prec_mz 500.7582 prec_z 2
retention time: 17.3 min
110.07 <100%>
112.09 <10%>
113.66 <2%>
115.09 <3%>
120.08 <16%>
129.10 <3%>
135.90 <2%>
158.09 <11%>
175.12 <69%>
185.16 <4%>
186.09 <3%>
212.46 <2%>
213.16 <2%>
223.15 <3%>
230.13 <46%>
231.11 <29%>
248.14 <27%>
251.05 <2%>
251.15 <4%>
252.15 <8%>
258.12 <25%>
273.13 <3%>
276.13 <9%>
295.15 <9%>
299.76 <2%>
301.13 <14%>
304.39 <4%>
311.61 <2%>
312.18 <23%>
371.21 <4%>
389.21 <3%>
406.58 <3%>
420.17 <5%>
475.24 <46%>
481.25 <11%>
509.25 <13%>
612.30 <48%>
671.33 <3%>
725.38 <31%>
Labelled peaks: y1+ +R (175.12), y2+ +H (312.18), y3+ +Y (475.24), y4+ +H (612.30), y5+ +L (725.38), b2+ +QF (276.13), b3+ +L (389.21), y1-NH3+ (158.09), y2-NH3+ (295.15), b2-H2O+ (258.12), b3-H2O+ (371.21), b4-NH3+ (509.25), b5-H2O+ (671.33), a2+ (248.14), internal LH-CO (223.15), internal LH (251.15), internal HY-CO (273.13), internal HY (301.13), imm H (110.07), imm R-NH3 (112.09), imm F (120.08)
Proposed sequence: QFLHYHR
Probability: 95%
Formula: C47H65N15O10
Error: -2.0 ppm
Share of listed intensity explained: 78%
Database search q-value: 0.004
Observed mass: 999.502 Da
Order not fixed by the main ion series: Q1-F2

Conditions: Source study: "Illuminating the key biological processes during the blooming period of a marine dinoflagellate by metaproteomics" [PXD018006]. Species of origin: Prorocentrum donghaiense. Protease used: trypsin. Fragmentation: HCD; instrument: Q Exactive HF.